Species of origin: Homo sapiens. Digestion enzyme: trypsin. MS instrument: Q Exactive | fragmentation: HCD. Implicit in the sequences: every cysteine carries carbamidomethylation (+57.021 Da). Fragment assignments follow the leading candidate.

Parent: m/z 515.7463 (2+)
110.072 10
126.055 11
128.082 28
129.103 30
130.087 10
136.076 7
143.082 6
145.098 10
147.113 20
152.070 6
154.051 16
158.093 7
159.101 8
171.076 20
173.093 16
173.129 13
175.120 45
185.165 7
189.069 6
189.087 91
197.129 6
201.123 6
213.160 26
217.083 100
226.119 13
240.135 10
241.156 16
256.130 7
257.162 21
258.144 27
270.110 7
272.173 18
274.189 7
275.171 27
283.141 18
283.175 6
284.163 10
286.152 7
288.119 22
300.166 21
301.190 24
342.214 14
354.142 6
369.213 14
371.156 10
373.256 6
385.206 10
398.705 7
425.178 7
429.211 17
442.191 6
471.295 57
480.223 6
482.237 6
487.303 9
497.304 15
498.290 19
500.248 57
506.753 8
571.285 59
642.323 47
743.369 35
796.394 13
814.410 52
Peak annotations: 147.113 (y1 +K); 300.166 (y2 +H[Oxidation]); 429.211 (y3 +E); 500.248 (y4 +A); 571.285 (y5 +A); 642.323 (y6 +A); 743.369 (y7 +T); 814.410 (y8 +A); 217.083 (b2 +SE); 288.119 (b3 +A); 129.103 (y1-H2O); 130.087 (y1-NH3); 283.141 (y2-NH3); 482.237 (y4-H2O); 796.394 (y8-H2O); 398.705 (y8-H2O 2+); 270.110 (b3-H2O); 371.156 (b4-H2O); 442.191 (b5-H2O); 189.087 (a2); 143.082 (int. AA); 145.098 (int. AT-CO); 173.093 (int. AT); 354.142 (int. AEH[Oxidation]); 425.178 (int. AAEH[Oxidation]); 110.072 (H immonium)
Candidate: SEATAAAEH[Oxidation]K
ID confidence: fairly high, 90%
PTMs: oxidation on H9
Molecular formula: C41H67N13O18
Protein match: Phosphoenolpyruvate carboxykinase, cytosolic [GTP] (PCK1, P35558)
Residues: 462-471
Protein's organism: Homo sapiens
Precursor neutral mass: 1029.478 Da
Order not shown by the fragments: S1-E2